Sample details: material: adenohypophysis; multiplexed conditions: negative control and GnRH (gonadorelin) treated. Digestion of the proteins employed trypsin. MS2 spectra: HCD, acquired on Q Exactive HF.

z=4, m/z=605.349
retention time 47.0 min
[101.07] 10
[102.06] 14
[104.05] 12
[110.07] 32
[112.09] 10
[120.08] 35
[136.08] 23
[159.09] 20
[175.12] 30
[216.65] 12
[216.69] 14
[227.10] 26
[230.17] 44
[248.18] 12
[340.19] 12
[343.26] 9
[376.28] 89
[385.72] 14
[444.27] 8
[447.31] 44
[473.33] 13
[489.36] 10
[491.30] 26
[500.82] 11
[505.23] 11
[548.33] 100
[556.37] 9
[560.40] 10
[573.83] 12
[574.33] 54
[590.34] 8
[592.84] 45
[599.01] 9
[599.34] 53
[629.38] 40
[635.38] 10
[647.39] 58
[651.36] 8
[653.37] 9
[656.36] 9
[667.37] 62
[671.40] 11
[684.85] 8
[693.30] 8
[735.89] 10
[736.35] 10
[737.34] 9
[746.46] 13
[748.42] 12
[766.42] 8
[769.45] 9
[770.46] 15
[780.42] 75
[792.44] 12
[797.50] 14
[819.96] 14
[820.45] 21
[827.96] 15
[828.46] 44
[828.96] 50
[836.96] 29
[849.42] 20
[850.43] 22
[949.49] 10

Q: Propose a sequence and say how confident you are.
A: (tmt)-K(tmt)NEGLM(ox)WPELVVGDK(tmt)
Estimated probability: 0.99

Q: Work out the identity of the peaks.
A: E immonium 102.06, M immonium 104.05, W immonium 159.09, internal PE 227.10, tag ion 230.17, internal PEL 340.19, y1 376.28, b4++ 444.27, y2 491.30, b5++ 500.82, y3 548.33, b6++ 574.33, y4 647.39, b7++ 667.37, y5 746.46, y11++ 766.42, b9++ 780.42, b10-H2O++ 827.96, b10-NH3++ 828.46, b10-NH3++ 13C 828.96, b10++ 836.96

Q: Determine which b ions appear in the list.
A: b4, b5, b6, b7, b9 and b10.

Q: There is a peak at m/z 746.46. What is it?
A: m/z 746.46 is assigned as y5, that is, the last 5 residues (VVGDK), charge 1+.

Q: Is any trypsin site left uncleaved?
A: Count: 1. Location: after K1.